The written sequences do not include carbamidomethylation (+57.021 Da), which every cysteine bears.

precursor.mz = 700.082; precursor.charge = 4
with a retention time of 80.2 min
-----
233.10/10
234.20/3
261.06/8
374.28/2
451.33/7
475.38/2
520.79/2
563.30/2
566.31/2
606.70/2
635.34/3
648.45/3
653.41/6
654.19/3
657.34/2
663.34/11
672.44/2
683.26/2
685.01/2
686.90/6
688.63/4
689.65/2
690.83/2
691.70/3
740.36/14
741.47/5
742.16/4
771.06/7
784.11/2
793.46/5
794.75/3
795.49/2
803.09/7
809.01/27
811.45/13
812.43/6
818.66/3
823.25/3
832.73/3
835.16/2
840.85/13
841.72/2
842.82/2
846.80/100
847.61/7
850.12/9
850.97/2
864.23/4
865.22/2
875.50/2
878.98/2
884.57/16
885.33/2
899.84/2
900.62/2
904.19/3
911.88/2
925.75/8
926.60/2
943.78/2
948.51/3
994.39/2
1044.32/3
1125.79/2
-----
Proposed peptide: FLINSGELAGLGWGPLWHASSDFER, carrying a calcium ion in place of two protons (+37.947 Da) at an undetermined site
Est. probability: 90%
Observed mass: 2796.299 Da
Annotation: 233.10 -> a2 | 374.28 -> b3 | 451.33 -> y3 | 566.31 -> y4 | 635.34 -> y5-H2O | 653.41 -> y5 | 740.36 -> y6 | 741.47 -> y6 M+1 | 793.46 -> y7-H2O | 809.01 -> y22^3+ | 811.45 -> y7 | 812.43 -> y7 M+1 | 840.85 -> y23-H2O^3+ or y23-NH3^3+ | 846.80 -> y23^3+ | 884.57 -> a8 or y24^3+ | 925.75 -> b17^2+ | 948.51 -> y8

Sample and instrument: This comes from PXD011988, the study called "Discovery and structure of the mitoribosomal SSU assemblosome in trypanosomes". The sample under study is from Trypanosoma brucei brucei TREU927. Affinity-purified small subunit assembly intermediate of the Trypanosoma brucei mitochondrial ribosome was analysed by LC-MS/MS to inventory mitoribosomal proteins and maturation factors. The inventory supported a cryo-EM structure. No comparison groups are designed. Experimental condition: strain: TREU927; material: affinity-purified mitoribosomal small subunit assembly intermediate. Enzyme: trypsin. Run on LTQ Orbitrap Elite. MS2 resolution: low (0.5 m/z tolerance).